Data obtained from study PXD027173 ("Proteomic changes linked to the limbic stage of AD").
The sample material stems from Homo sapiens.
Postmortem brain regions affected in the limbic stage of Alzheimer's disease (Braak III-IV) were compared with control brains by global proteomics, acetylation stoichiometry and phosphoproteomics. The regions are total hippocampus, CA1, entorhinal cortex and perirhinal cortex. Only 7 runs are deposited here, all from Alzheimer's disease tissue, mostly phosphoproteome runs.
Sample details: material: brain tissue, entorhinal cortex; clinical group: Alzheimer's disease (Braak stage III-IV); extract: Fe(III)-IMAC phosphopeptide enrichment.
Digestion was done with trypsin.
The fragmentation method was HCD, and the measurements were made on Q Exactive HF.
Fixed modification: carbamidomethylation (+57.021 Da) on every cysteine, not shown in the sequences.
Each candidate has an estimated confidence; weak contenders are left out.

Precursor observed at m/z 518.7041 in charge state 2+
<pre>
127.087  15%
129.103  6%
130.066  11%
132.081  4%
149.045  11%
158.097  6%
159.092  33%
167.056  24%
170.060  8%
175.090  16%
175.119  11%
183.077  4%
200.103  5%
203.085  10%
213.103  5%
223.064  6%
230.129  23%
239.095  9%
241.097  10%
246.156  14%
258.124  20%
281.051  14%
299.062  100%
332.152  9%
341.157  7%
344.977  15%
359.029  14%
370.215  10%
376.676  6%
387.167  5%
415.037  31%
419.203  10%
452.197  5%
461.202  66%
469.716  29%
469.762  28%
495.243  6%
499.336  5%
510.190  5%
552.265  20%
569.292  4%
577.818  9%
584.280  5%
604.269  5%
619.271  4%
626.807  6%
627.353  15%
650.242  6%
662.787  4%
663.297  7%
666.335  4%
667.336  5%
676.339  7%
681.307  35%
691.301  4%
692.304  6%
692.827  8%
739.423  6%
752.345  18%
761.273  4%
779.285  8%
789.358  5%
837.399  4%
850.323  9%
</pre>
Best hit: WAEGGGHS[+79.9663]R
ID confidence: high, 99%
Modifications: phosphorylation on S8; Formula: C40H58N15O16P; Precursor error: +1.2 ppm; Intensity explained: 30%; Cleavages seen: 4 of 8; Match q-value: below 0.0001; Species: Homo sapiens; Precursor neutral mass: 1035.394 Da; Order taken from the database: G4-S8
Matched peaks:
175.119: y1 +R
650.242: y6
779.285: y7 +E
850.323: y8 +A
258.124: b2 +WA
387.167: b3 +E
495.243: y5-H3PO4
552.265: y6-H3PO4
681.307: y7-H3PO4
761.273: y7-H2O
341.157: y7-H3PO4^2
752.345: y8-H3PO4
376.676: y8-H3PO4^2
230.129: a2
469.716: precursor-H3PO4^2
510.190: precursor-NH3^2
159.092: imm(W)